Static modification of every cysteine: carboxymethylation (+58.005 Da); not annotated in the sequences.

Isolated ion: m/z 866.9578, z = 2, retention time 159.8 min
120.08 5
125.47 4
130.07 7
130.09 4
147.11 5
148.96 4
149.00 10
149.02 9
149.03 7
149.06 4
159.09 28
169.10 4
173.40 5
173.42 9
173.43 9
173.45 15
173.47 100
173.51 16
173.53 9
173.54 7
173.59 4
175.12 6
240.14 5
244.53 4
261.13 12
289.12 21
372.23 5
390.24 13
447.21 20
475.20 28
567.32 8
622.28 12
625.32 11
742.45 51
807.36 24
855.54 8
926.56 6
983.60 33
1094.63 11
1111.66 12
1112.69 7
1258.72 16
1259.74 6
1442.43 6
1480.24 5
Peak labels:
ion	m/z
y1	147.11
y4	390.24
y8	742.45
y9	855.54
y10	926.56
y11	983.60
y12	1111.66
y13	1258.72
b2	289.12
b3	475.20
b4	622.28
b6	807.36
y1-NH3	130.09
y4-H2O	372.23
y12-NH3	1094.63
a2	261.13
a3	447.21
internal-PAA	240.14
immonium F	120.08
immonium W	159.09
Rank 1: (+27.99)-M(+15.99)LWFQGAIPAAIATAK (confidence 0.85)
Monoisotopic mass: 1731.9018 Da
Precursor mass error: -0.4 ppm
Bond coverage: 9 of 15
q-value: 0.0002
Protein: UBX domain-containing protein 4 (UBXN4, Q92575)
Protein's organism: Homo sapiens
Observed mass: 1731.901 Da
Residues the ladder does not order: M1-L2, P9-I12, A13-A15

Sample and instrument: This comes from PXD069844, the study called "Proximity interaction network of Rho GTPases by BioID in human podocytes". The sample under study is from Homo sapiens. Recorded for this sample: material: immortalized podocytes, streptavidin pulldown; treatment: BioID bait Cdc42; genotype: wild type. Proteins were cut into peptides with trypsin. Spectra were acquired on Orbitrap Fusion.